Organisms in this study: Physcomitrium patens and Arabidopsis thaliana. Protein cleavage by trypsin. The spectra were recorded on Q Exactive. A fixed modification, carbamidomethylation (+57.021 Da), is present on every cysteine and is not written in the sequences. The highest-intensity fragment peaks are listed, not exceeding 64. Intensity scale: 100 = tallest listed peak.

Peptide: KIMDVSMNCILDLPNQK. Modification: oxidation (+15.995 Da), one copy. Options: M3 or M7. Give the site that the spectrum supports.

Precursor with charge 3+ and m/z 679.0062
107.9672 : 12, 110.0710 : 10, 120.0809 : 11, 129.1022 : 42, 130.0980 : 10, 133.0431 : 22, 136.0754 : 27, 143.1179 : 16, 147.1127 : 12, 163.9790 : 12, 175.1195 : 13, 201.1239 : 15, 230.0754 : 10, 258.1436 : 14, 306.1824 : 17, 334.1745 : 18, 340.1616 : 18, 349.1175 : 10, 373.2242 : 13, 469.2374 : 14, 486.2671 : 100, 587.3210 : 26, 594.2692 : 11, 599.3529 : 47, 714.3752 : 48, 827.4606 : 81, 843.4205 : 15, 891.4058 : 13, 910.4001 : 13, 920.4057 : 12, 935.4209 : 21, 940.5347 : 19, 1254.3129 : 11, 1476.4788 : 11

The answer is M7, corresponding to KIMDVSM[Oxidation]NCILDLPNQK. M7 accounts for b3 at 373.2242 and b5 at 587.3210, which M3 cannot do.

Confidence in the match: confident
Peak labels:
y1-H2O: 129.1022
immonium C(cam): 133.0431
y1: 147.1127
y2-NH3: 258.1436
internal-PNQ: 340.1616
internal-SM[Oxidation]N: 349.1175
b3: 373.2242
y4-NH3: 469.2374
y4: 486.2671
b5: 587.3210
y5: 599.3529
y6: 714.3752
y7: 827.4606
b8: 935.4209
y8: 940.5347